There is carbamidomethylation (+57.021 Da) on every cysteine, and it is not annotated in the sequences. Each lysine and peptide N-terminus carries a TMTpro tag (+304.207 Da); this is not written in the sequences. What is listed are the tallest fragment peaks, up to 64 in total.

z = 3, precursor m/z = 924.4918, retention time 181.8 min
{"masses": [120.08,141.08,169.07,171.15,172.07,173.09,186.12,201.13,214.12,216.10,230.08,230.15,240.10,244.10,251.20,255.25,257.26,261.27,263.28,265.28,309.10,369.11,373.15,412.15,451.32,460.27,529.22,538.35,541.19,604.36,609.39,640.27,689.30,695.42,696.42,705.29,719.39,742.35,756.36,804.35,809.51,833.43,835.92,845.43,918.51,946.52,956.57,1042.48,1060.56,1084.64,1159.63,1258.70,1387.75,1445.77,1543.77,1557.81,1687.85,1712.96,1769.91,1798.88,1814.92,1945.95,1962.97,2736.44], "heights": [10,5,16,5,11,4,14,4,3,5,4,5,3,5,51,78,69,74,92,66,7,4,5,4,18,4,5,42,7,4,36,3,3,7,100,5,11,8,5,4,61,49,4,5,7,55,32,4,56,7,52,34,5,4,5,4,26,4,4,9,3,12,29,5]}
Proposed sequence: LGEDNINVVEGNEQFISASK (confidence 99%)
Modifications: only the fixed ones
Molecular formula: C108[13C]14H197N27[15N]4O41
Precursor mass error: -3.6 ppm
Bonds covered: 15 of 19
Protein's organism: Bos taurus
Order not fixed by the main ion series: L1-E3, G11-E13
Identified fragments: 120.08 = immonium F | 451.32 = y1 | 538.35 = y2 | 604.36 = b3 | 609.39 = y3 | 696.42 = y4 | 719.39 = b4 | 809.51 = y5 | 833.43 = b5 | 946.52 = b6 | 956.57 = y6 | 1060.56 = b7 | 1084.64 = y7 | 1159.63 = b8 | 1258.70 = b9 | 1387.75 = b10 | 1687.85 = b13 | 1798.88 = b14-NH3 | 1945.95 = b15-NH3 | 1962.97 = b15

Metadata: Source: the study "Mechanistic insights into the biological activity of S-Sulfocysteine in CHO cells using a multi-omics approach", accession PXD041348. The material is from Cricetulus griseus. The digest was prepared with trypsin. Source instrument: timsTOF Pro.